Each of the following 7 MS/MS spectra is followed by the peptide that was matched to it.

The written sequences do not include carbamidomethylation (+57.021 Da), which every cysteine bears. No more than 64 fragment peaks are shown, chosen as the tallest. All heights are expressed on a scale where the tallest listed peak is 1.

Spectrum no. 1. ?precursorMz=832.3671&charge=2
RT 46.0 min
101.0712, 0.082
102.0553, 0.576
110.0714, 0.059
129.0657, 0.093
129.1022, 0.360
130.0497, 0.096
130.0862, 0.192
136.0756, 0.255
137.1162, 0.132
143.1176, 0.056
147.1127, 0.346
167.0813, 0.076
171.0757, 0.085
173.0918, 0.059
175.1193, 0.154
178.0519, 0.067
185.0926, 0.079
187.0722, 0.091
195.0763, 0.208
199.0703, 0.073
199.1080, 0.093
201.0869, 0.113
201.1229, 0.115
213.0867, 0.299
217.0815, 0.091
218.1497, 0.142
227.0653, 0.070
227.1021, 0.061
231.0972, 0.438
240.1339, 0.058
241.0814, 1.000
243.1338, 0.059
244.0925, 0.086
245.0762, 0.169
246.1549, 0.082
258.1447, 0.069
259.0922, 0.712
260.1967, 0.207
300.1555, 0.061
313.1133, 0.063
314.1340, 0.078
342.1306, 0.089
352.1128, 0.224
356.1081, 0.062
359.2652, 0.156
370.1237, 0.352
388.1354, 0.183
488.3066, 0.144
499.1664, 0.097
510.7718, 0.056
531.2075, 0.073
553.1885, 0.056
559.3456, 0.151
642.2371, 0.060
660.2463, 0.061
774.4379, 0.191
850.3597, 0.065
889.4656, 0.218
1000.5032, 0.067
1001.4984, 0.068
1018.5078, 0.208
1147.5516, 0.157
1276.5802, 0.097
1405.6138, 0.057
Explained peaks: 147.1127 [y1 +K], 260.1967 [y2 +L], 359.2652 [y3 +V], 488.3066 [y4 +E], 559.3456 [y5 +A], 774.4379 [y7 +SQ], 889.4656 [y8 +D], 1018.5078 [y9 +E], 1147.5516 [y10 +E], 1276.5802 [y11 +E], 1405.6138 [y12 +E], 259.0922 [b2 +EE], 388.1354 [b3 +E], 129.1022 [y1-H2O], 130.0862 [y1-NH3], 1000.5032 [y9-H2O], 241.0814 [b2-H2O], 370.1237 [b3-H2O], 499.1664 [b4-H2O], 102.0553 [a1], 231.0972 [a2], 173.0918 [int. AE-CO], 201.0869 [int. AE], 217.0815 [int. ED-CO], 227.0653 [int. ED-H2O], 245.0762 [int. ED], 300.1555 [int. AEV], 101.0712 [imm(Q)], 1001.4984 [y9-H2O isotope]
Putative IDs:
1. EEEEEEDSQAEVLK	0.99
Modifications: none; Bond coverage: 11 of 13

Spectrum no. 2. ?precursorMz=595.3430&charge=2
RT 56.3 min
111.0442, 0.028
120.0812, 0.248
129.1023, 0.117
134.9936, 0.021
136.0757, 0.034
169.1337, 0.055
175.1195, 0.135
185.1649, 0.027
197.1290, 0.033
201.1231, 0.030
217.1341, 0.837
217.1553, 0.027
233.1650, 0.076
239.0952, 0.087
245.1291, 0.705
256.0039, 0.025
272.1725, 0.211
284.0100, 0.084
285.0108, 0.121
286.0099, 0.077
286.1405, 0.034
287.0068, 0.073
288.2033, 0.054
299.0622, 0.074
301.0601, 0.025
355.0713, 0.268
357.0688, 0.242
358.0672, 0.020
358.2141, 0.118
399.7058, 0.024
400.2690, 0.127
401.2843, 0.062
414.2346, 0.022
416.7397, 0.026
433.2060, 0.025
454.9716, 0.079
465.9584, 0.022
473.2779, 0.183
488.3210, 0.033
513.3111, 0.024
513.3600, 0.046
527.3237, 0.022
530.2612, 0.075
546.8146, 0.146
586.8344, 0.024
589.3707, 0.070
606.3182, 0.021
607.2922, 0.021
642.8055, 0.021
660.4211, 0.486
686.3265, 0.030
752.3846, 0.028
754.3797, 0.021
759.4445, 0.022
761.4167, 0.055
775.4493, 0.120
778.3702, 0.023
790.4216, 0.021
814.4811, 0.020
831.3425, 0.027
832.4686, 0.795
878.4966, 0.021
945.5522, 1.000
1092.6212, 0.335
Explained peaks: 175.1195 [y1 +R], 272.1725 [y2 +P], 400.2690 [y3 +K], 660.4211 [y5 +FL], 775.4493 [y6 +D], 832.4686 [y7 +G], 416.7397 [y7++], 945.5522 [y8 +L], 473.2779 [y8++], 1092.6212 [y9 +F], 546.8146 [y9++], 245.1291 [b2 +PF], 358.2141 [b3 +L], 530.2612 [b5 +GD], 790.4216 [b7 +FL], 217.1341 [a2], 586.8344 [precursor-NH3++], 286.1405 [int. LGD], 433.2060 [int. FLGD], 120.0812 [imm(F)]
Putative IDs:
1. PFLGDFLKPR	0.99
Modifications: none; Bond coverage: 8 of 9

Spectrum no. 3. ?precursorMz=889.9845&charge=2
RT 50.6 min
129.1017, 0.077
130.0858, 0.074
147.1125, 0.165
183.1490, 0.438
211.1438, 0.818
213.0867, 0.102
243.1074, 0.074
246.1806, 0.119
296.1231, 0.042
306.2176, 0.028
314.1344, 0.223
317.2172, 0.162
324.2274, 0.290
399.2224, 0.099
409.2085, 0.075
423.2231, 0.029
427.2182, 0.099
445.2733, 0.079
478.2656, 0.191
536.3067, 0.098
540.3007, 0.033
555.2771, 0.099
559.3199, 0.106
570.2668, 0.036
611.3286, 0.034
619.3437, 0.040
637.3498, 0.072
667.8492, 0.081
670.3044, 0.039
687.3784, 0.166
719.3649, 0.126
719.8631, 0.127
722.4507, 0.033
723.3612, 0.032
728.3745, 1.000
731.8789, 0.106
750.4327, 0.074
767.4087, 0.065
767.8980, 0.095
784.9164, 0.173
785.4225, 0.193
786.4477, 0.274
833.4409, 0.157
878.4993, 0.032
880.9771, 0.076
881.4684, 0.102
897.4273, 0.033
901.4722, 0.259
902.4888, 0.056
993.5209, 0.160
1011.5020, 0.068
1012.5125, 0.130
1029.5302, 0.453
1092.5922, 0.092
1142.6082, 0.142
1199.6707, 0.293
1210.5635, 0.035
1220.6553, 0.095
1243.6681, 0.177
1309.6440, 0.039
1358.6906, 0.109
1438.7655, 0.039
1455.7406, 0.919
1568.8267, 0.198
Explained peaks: 147.1125 [y1 +K], 246.1806 [y2 +V], 317.2172 [y3 +A], 445.2733 [y4 +Q], 559.3199 [y5 +N], 687.3784 [y6 +Q], 786.4477 [y7 +V], 901.4722 [y8 +D], 1029.5302 [y9 +Q], 1142.6082 [y10 +I], 1243.6681 [y11 +T], 1358.6906 [y12 +D], 1455.7406 [y13 +P], 728.3745 [y13++], 1568.8267 [y14 +L], 784.9164 [y14++], 833.4409 [y15++ +P], 211.1438 [b2 +LP], 324.2274 [b3 +L], 536.3067 [b5 +PD], 637.3498 [b6 +T], 750.4327 [b7 +I], 878.4993 [b8 +Q], 993.5209 [b9 +D], 1092.5922 [b10 +V], 1220.6553 [b11 +Q], 129.1017 [y1-H2O], 130.0858 [y1-NH3], 1012.5125 [y9-NH3], 719.3649 [y13-H2O++], 719.8631 [y13-NH3++], 306.2176 [b3-H2O], 619.3437 [b6-H2O], 183.1490 [a2], 880.9771 [precursor-H2O++], 881.4684 [precursor-NH3++], 213.0867 [int. PD], 243.1074 [int. QN], 296.1231 [int. PDT-H2O], 314.1344 [int. PDT], 423.2231 [int. PLPD], 427.2182 [int. LPDT], 555.2771 [int. PDTIQ], 670.3044 [int. PDTIQD], 785.4225 [y14++ isotope]
Putative IDs:
1. LPLPDTIQDVQNQAVK	0.99
Modifications: none; Bond coverage: 15 of 15

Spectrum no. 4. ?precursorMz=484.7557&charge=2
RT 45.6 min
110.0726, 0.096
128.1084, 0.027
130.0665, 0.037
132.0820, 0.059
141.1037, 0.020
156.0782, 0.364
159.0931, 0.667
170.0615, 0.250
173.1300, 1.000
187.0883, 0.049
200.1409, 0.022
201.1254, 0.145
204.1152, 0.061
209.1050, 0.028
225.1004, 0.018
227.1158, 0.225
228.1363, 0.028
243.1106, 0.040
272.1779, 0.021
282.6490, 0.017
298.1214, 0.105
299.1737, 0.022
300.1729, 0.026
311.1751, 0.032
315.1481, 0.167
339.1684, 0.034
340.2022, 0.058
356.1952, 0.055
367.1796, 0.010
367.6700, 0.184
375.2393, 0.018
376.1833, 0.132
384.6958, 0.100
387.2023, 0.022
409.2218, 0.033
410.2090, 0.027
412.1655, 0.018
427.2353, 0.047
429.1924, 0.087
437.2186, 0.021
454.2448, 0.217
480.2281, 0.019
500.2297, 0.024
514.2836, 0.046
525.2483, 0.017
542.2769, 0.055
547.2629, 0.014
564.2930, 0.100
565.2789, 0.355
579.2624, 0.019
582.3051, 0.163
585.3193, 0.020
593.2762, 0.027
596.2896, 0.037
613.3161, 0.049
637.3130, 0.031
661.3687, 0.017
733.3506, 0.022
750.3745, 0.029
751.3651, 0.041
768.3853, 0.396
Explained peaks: 156.0782 [y1 +H], 227.1158 [y2 +A], 340.2022 [y3 +I], 454.2448 [y4 +N], 582.3051 [y5 +Q], 768.3853 [y6 +W], 384.6958 [y6++], 201.1254 [b2 +SL], 387.2023 [b3 +W], 209.1050 [y2-H2O], 437.2186 [y4-NH3], 565.2789 [y5-NH3], 751.3651 [y6-NH3], 376.1833 [y6-NH3++], 173.1300 [a2], 200.1409 [int. NI-CO], 228.1363 [int. NI], 243.1106 [int. QN], 272.1779 [int. LW-CO], 299.1737 [int. NIA], 300.1729 [int. LW], 315.1481 [int. WQ], 356.1952 [int. QNI], 427.2353 [int. QNIA], 429.1924 [int. WQN], 542.2769 [int. LWQN], 110.0726 [imm(H)], 159.0931 [imm(W)]
Putative IDs:
1. SLWQNIAH	0.99
Modifications: none; Bond coverage: 6 of 7

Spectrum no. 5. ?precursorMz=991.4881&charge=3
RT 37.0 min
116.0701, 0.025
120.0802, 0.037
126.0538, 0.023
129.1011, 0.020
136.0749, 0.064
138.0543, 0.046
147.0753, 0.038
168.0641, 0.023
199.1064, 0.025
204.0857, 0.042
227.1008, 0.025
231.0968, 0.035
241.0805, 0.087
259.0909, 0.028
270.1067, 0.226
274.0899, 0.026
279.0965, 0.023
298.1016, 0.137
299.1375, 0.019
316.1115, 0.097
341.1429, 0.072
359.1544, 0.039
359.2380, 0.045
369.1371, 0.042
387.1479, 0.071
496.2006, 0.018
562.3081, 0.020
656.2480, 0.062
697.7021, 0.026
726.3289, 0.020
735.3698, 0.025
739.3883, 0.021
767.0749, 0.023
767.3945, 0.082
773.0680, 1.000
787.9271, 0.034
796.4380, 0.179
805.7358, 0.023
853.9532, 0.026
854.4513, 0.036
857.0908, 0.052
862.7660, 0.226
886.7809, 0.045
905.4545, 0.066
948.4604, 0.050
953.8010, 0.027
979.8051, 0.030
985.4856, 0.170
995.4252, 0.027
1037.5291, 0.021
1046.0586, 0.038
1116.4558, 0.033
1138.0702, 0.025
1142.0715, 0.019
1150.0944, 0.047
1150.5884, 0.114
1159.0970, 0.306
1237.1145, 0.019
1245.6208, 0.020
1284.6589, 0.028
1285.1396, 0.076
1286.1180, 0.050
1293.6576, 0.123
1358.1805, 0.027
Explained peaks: 359.2380 [y3 +RAL], 739.3883 [y6 +NHE], 796.4380 [y13++], 853.9532 [y14++ +D], 1046.0586 [y18++], 1159.0970 [y20++ +PE], 1293.6576 [y23++ +PGD], 905.4545 [y25+++ +GA], 948.4604 [y26+++ +E], 259.0909 [b2 +EE], 316.1115 [b3 +G], 387.1479 [b4 +A], 656.2480 [b7 +PGD], 787.9271 [y13-NH3++], 1037.5291 [y18-NH3++], 1150.0944 [y20-H2O++], 1150.5884 [y20-NH3++], 1285.1396 [y23-NH3++], 241.0805 [b2-H2O], 298.1016 [b3-H2O], 369.1371 [b4-H2O], 231.0968 [a2], 359.1544 [a4], 985.4856 [precursor-H2O+++], 270.1067 [int. PGD], 341.1429 [int. APGD], 496.2006 [int. PGDPE], 854.4513 [y14++ isotope]
Putative IDs:
1. EEGAPGDPEAALEDNLARIRENHERAL	0.90
Modifications: none; Bond coverage: 10 of 26

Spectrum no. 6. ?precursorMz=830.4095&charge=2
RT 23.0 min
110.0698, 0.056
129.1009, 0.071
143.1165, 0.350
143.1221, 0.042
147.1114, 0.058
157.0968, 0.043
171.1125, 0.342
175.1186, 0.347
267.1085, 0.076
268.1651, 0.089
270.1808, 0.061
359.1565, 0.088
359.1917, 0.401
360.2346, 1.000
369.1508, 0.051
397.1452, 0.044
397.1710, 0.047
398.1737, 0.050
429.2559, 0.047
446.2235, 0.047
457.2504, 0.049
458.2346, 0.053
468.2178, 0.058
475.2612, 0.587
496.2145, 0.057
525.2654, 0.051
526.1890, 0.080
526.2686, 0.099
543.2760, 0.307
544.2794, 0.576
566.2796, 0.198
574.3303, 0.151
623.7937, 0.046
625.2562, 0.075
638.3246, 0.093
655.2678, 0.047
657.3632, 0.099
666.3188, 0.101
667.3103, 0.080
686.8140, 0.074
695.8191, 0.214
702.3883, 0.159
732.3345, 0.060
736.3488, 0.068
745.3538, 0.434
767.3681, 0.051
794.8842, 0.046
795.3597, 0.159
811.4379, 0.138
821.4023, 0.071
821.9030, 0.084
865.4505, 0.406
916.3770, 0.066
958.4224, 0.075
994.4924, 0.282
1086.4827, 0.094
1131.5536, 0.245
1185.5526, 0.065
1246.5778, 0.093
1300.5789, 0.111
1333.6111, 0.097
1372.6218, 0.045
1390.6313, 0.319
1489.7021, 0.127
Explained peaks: 175.1186 [y1 +R], 360.2346 [y3 +GK], 475.2612 [y4 +N(deam)], 574.3303 [y5 +V], 702.3883 [y6 +Q], 865.4505 [y7 +Y], 994.4924 [y8 +E], 1131.5536 [y9 +H], 566.2796 [y9++], 1246.5778 [y10 +D], 623.7937 [y10++], 1333.6111 [y11 +S], 667.3103 [y11++], 1390.6313 [y12 +G], 695.8191 [y12++], 1489.7021 [y13 +V], 745.3538 [y13++], 794.8842 [y14++ +V], 171.1125 [b2 +AV], 270.1808 [b3 +V], 666.3188 [b7], 795.3597 [b8 +E], 958.4224 [b9 +Y], 1086.4827 [b10 +Q], 1185.5526 [b11 +V], 1300.5789 [b12 +N(deam)], 457.2504 [y4-H2O], 458.2346 [y4-NH3], 1372.6218 [y12-H2O], 686.8140 [y12-H2O++], 736.3488 [y13-H2O++], 143.1165 [a2], 638.3246 [a7], 767.3681 [a8], 821.4023 [precursor-H2O++], 129.1009 [int. VG-CO], 157.0968 [int. VG], 267.1085 [int. HE], 359.1565 [int. VGSD], 397.1452 [int. GSDH], 110.0698 [imm(H)], 821.9030 [precursor-H2O++ isotope]
Putative IDs:
1. AVVGSDHEYQVN(deam)GKR	0.99
Modifications: deamidation on N12; Bond coverage: 13 of 14

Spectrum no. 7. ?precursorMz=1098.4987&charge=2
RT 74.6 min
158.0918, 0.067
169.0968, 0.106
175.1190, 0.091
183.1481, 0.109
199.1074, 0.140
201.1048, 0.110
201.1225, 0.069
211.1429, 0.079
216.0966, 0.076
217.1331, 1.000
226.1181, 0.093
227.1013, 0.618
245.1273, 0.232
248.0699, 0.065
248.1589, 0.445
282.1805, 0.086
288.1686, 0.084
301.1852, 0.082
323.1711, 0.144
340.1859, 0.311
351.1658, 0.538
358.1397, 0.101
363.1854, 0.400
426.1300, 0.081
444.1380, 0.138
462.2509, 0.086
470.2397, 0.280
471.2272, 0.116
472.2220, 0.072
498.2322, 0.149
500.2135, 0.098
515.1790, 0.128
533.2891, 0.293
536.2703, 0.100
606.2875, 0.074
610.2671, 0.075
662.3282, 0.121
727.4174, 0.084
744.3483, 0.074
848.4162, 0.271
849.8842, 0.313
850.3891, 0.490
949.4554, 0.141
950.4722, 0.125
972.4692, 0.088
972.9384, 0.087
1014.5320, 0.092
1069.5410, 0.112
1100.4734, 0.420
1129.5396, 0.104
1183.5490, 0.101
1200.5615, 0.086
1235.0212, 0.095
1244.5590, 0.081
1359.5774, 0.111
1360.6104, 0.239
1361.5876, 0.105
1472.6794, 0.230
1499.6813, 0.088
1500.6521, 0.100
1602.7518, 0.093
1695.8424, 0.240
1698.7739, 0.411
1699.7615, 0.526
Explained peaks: 248.1589 [y2 +TK], 363.1854 [y3 +D], 462.2509 [y4 +V], 533.2891 [y5 +A], 662.3282 [y6 +E], 848.4162 [y7 +W], 949.4554 [y8 +T], 1359.5774 [y11 +CSY], 1472.6794 [y12 +L], 1698.7739 [y14 +PE], 849.8842 [y14++], 351.1658 [b4], 498.2322 [b5 +F], 226.1181 [a3], 323.1711 [a4], 470.2397 [a5], 340.1859 [int. PEL], 500.2135 [int. PELC], 850.3891 [y14++ isotope]
Putative IDs:
1. (pyro)-QAAPFPELCSYTWEAVDTK	0.99
Modifications: cyclisation to pyroglutamate on the N-terminus; Bond coverage: 11 of 18

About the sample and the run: This one is from Homo sapiens. Fragmented by HCD.